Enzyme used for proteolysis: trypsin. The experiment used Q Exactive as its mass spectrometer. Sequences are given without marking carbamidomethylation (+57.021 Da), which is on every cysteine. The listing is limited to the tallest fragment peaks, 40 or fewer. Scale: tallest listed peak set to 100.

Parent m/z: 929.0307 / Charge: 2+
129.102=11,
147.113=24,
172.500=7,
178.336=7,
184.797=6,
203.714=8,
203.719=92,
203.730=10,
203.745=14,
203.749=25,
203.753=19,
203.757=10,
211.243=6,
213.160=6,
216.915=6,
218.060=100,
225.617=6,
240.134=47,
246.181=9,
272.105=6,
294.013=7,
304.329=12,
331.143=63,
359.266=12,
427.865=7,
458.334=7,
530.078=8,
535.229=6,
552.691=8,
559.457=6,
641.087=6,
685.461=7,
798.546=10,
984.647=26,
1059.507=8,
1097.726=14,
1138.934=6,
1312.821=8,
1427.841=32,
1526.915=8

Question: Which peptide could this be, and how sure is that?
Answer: GCIVDSQLSVLNLVIVK, probability 0.99

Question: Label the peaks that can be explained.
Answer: 147.113 is y1, 246.181 is y2, 359.266 is y3, 458.334 is y4, 685.461 is y6, 798.546 is y7, 984.647 is y9, 1097.726 is y10, 1312.821 is y12, 1427.841 is y13, 1526.915 is y14, 218.060 is b2, 331.143 is b3, 1059.507 is b10, 129.102 is y1-18, 213.160 is internal IV

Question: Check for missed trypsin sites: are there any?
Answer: No.